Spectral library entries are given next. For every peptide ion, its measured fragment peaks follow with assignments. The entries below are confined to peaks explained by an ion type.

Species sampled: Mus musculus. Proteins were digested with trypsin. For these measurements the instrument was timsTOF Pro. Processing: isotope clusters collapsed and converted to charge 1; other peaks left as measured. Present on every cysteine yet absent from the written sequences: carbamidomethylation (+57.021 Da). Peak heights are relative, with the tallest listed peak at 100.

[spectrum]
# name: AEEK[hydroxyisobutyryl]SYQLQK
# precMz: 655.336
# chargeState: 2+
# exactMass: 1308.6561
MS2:
330.13|3 b3+
388.26|4 y3+
516.31|2 y4+
544.26|7 b4+
546.29|2 y8-H2O++
619.82|2 y9++
679.38|9 y5+
766.41|27 y6+
776.35|2 b6-H2O+
922.42|3 b7+
980.54|11 y7+
1035.49|2 b8+
1109.59|23 y8+
1145.56|1 b9-H2O+
1163.56|2 b9+
1220.62|3 y9-H2O+
1309.66|100 precursor+
ID confidence: strong

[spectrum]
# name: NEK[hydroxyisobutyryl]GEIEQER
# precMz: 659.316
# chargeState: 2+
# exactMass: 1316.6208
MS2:
304.16|2 y2+
432.22|3 y3+
458.22|12 b3+
515.25|2 b4+
561.26|7 y4+
674.35|6 y5+
803.39|7 y6+
860.41|29 y7+
869.39|1 b7-NH3+
1074.54|21 y8+
1185.57|1 y9-H2O+
1203.57|4 y9+
1317.63|100 precursor+
ID confidence: strong